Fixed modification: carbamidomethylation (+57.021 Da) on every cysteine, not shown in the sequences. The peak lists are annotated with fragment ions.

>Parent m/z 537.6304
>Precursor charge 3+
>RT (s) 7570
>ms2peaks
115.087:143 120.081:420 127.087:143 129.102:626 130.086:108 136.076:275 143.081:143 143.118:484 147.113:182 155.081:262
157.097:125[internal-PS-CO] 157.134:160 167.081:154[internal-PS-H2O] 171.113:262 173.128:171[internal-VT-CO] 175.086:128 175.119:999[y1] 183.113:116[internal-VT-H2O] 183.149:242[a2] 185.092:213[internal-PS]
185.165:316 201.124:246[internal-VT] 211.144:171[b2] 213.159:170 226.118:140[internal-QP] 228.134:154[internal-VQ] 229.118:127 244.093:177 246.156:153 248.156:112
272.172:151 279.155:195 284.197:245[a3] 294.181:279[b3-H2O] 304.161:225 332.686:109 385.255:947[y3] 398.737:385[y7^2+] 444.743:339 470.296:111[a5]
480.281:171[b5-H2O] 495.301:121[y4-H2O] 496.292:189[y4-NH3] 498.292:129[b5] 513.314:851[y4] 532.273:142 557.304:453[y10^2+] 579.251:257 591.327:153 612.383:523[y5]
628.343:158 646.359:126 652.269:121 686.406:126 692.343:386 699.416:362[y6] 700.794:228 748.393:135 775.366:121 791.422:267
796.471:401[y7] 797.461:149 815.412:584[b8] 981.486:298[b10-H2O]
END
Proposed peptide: LPTSVTTDPSVQPLR
ID confidence: high
Alternatives: none in contention
Mods: none
Theoretical neutral mass: 1609.8675 Da
Precursor mass error: +1.1 ppm
Intensity explained: 53%
Bond coverage: 8 of 14
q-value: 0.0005
Order not fixed by the main ion series: L1-P2, T3-V5, T6-D8, P13-L14

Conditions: Sample details: organism: Synechococcus; treatment: cyanophage infection. Proteolytic enzyme: trypsin. The fragmentation method was HCD, and the measurements were made on Q Exactive.